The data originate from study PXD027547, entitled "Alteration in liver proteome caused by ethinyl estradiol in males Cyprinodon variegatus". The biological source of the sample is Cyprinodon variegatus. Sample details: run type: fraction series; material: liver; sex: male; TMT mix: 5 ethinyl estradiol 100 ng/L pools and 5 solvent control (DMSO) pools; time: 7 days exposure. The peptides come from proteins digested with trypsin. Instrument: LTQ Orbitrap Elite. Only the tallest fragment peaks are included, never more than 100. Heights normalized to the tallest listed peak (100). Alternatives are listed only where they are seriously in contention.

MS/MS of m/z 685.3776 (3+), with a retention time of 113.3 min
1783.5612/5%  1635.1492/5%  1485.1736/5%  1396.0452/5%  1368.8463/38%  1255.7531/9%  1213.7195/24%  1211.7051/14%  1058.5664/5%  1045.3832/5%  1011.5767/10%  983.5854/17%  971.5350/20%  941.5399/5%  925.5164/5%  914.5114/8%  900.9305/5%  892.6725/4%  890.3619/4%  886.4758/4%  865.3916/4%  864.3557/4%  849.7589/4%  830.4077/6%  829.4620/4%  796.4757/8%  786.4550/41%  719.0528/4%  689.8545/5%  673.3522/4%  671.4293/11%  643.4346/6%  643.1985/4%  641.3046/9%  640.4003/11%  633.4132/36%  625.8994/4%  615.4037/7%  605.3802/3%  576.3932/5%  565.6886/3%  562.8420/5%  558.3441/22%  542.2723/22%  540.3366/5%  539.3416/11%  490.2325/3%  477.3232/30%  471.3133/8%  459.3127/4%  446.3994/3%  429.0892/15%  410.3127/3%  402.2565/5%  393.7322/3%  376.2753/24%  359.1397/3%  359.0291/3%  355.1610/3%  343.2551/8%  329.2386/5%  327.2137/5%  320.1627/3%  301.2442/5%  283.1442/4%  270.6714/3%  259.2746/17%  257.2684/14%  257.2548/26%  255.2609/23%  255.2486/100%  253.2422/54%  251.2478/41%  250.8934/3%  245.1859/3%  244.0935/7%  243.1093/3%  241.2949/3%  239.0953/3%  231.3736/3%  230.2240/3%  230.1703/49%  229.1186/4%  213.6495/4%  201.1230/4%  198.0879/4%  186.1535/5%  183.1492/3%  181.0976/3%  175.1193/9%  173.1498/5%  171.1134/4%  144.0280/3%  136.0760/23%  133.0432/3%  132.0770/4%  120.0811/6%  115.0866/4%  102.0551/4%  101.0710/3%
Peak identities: 376.2753 (y1 +K(tmt)) | 477.3232 (y2 +T) | 576.3932 (y3 +V) | 633.4132 (y4 +G) | 796.4757 (y5 +Y) | 925.5164 (y6 +E) | 343.2551 (b1 +(tmt)-L) | 471.3133 (b2 +Q) | 558.3441 (b3 +S) | 671.4293 (b4 +L) | 786.4550 (b5 +D) | 914.5114 (b6 +Q) | 971.5350 (b7 +G) | 1058.5664 (b8 +S) | 459.3127 (y2-H2O) | 615.4037 (y4-H2O) | 540.3366 (b3-H2O) | 643.4346 (a4) | 320.1627 (internal YGV) | 101.0710 (immonium Q) | 102.0551 (immonium E) | 136.0760 (immonium Y) | 230.1703 (intact tag)
Proposed peptide: (tmt)-LQSLDQGSAEYGVTK(tmt) (0.99)
PTMs: a TMT 6/10/11-plex tag on the N-terminus and a TMT 6/10/11-plex tag on K15
Theoretical neutral mass: 2053.1097 Da
Mass error: +0.6 ppm
Explained intensity: 32%
Backbone bonds with an ion: 14 of 14
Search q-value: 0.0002
Residues whose order the peaks leave open: none